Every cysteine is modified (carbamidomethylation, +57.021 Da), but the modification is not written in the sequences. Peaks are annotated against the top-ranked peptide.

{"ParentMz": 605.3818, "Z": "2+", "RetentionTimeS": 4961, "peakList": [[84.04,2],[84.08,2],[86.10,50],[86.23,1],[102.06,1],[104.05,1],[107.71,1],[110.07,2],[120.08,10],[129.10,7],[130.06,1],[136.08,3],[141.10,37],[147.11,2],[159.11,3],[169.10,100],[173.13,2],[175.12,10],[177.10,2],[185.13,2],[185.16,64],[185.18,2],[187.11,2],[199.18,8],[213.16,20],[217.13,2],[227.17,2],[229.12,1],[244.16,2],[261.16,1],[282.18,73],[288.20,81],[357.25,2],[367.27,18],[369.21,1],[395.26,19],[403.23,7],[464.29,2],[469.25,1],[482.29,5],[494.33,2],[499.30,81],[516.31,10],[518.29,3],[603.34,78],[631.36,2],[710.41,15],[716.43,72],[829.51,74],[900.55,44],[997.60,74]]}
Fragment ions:
  175.12 y1
  288.20 y2
  403.23 y3
  516.31 y4
  603.34 y5
  716.43 y6
  829.51 y7
  900.55 y8
  997.60 y9
  499.30 y9^2+
  213.16 b2
  494.33 b5
  185.16 a2
  141.10 internal-PA-CO
  169.10 internal-PA
  185.13 internal-AL
  199.18 internal-LI-CO
  227.17 internal-LI
  229.12 internal-LD
  282.18 internal-PAL
  395.26 internal-PALI
  482.29 internal-PALIS
  86.10 immonium L/I
Ranking:
1. LVPALISLDLR (prob. 0.99)
Modified residues: none; Calculated monoisotopic mass: 1208.7493 Da; Intensity explained: 91%; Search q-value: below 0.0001; Source protein: Uncharacterized protein (100679541, A0A7M7GDR0); Taxon: Nasonia vitripennis; Measured neutral mass: 1208.749 Da; Stretches of unproven order: L1-V2

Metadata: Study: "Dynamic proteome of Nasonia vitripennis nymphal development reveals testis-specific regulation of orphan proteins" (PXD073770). Material from Nasonia vitripennis was analysed. The digest was prepared with trypsin. These spectra were measured on Q Exactive HF.